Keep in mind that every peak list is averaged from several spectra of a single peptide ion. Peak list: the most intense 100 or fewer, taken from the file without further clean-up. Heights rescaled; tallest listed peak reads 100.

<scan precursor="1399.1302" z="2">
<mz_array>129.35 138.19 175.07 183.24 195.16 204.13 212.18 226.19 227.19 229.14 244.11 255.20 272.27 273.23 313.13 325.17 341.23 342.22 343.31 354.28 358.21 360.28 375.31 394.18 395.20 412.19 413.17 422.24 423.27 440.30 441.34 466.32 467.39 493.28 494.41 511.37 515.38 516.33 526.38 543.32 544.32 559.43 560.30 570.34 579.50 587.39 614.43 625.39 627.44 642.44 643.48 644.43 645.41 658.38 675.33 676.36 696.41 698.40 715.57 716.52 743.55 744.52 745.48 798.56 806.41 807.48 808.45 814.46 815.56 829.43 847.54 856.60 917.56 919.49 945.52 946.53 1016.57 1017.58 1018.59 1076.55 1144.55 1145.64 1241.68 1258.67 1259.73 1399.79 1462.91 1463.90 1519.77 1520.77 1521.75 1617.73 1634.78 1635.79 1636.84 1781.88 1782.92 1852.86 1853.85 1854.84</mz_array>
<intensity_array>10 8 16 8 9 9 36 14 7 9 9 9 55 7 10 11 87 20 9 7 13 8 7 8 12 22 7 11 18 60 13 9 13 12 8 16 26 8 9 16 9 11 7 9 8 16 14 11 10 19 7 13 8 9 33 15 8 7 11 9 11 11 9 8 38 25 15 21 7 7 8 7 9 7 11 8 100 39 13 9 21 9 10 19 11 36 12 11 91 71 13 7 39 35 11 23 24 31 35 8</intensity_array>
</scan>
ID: MAPNEVFGVAFN[+0.9840]GGFNQPIMC[+57.0215]GGEPR (prob. 95%); MAPNEVFGVAFNGGFN[+0.9840]QPIMC[+57.0215]GGEPR (prob. 5%)
Too few site-determining ions to place the modification firmly.
Monoisotopic mass: 2796.2458 Da
Matched intensity: 51%
Backbone bonds with an ion: 12 of 25
Order taken from the database: M1-E5, F7-V9, A10-F11, G13-F15, Q17-P18, G22-E24, P25-R26
Marked peaks (best match):
a2 or y1	175.07
y2-NH3	255.20
y2	272.27
y4-H2O	440.30
y5	515.38
y5 iso1	516.33
b5-NH3	526.38
b5	543.32
a6	614.43
b6-NH3	625.39
b6	642.44
b6 iso1	643.48
y6-NH3	658.38
y6	675.33
y6 iso1	676.36
y7	806.41
y7 iso1	807.48
b8-NH3	829.43
a9	917.56
y8	919.49
b9	945.52
b9 iso1	946.53
y9 or b10	1016.57
y10	1144.55
y11	1258.67
y11 iso1	1259.73
y14	1519.77
y14 iso1	1520.77
y15-NH3	1617.73
y15	1634.78
y15 iso1	1635.79
y16 or b17	1781.88
y17	1852.86
y17 iso1	1853.85

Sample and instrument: The sample was sourced from Zea mays. MS2 fragmentation method: HCD. MS2 resolution: low (0.5 m/z tolerance).